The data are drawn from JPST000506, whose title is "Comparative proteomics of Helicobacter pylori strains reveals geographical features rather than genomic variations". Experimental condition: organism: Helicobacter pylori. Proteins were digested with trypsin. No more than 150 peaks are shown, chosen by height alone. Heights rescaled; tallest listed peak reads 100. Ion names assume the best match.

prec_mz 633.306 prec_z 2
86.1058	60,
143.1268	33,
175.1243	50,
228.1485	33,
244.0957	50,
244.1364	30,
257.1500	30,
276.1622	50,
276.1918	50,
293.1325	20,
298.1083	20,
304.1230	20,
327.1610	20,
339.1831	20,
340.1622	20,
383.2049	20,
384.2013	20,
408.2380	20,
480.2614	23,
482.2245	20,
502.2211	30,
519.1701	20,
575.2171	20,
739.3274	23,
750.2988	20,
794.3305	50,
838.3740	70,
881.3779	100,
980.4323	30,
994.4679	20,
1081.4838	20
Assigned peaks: y2 +TR at 276.1622; y7 at 794.3305; y8 +S at 881.3779; y9 +V at 980.4323
First choice: GLDVSVC[+57.0215]SGDTR - 0.85 / GLNVSVC[+57.0215]SGDTR with an M+1 precursor - 0.05
Another sequence also explains some of the peaks.
Mods: carbamidomethylation on C7 | Molecular formula: C49H84N16O21S | Calculated mass: 1264.5718 Da | Matched intensity: 23% | Bond coverage: 4 of 11 | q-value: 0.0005 | Protein: DUF1104 domain-containing protein (EC574_01600, A0A438ZM52) | Residues: 112-123